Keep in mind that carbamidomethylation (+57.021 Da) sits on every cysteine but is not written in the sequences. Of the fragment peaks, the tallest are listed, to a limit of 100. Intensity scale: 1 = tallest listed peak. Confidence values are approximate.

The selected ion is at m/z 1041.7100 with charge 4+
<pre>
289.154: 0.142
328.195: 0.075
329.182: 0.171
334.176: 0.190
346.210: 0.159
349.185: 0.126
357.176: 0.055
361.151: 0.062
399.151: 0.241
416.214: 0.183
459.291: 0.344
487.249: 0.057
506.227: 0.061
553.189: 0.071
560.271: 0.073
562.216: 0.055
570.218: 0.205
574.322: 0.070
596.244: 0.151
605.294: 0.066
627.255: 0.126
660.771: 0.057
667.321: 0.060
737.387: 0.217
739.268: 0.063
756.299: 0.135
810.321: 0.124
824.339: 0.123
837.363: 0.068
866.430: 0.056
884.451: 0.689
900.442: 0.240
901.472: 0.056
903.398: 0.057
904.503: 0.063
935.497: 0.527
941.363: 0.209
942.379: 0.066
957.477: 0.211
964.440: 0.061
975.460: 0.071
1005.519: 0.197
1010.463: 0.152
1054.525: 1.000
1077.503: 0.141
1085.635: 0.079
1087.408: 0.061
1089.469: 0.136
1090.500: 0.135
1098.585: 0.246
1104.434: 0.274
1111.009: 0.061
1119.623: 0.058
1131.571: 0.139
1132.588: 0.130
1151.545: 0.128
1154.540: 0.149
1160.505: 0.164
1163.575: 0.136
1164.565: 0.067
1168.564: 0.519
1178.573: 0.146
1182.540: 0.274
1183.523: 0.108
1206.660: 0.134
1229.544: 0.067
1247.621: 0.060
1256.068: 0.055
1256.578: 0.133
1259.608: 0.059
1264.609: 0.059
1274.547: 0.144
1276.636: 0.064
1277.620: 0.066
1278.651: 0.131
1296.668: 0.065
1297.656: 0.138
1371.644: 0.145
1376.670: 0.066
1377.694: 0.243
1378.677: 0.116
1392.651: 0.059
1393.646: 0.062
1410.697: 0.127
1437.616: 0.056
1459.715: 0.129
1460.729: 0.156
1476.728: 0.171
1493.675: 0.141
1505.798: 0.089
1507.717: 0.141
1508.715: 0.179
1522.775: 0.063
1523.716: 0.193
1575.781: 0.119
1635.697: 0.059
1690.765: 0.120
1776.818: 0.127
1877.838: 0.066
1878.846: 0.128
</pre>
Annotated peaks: y3 +QAK at 346.21, y4 +I at 459.29, y5 +D at 574.32, y6 +Y at 737.39, y7 +Y at 900.44, y8 +G at 957.48, y9 +P at 1054.53, y10 +N at 1168.56, y11 +K at 1296.67, y12 +Y at 1459.72, y12^3 at 487.25, y15 +SDD at 1776.82, y16 +T at 1877.84, y18^2 +AA at 1010.46, y22^2 at 1182.54, y23^2 +F at 1256.07, b3 +AVY at 334.18, b5 +PE at 560.27, b9 at 903.40, b10 +W at 1089.47, b11 +A at 1160.51, b12 +N at 1274.55, b13 +Y at 1437.62, y3-NH3 at 329.18, y10-NH3 at 1151.55, y11-H2O at 1278.65, y27-NH3^2 at 1493.68, b15-NH3 at 1635.70, internal DIQ at 357.18, internal PEGD at 399.15, internal PEGDGN at 570.22, y23^2 isotope at 1256.58, y12 isotope at 1460.73, y16 isotope at 1878.85
Putative peptide: AVYPEGDGNWANYNTFGSAEAATSDDYKNPGYYDIQAK with an M+1 precursor
Confidence: 50%
Competing matches: AVYPEGDGNWANYN(deam)TFGSAEAATSDDYKNPGYYDIQAK (40%); other (10%)
The 1 Da shift has two readings: isotope or deamidation.
Source protein: Intelectin-1 (ITLN1, Q8WWA0)
Position in protein: 108-145
Taxon: Homo sapiens
Precursor neutral mass: 4162.811 Da (M+1 peak)

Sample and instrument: Sample organism: Homo sapiens. Sample details: material: colon mucosa biopsy (sigmoid); clinical group: ulcerative colitis (non-inflamed tissue); method: nanoLC C18, Q Exactive Plus, positive DDA, label-free. enzyme=trypsin. Fragmentation | HCD.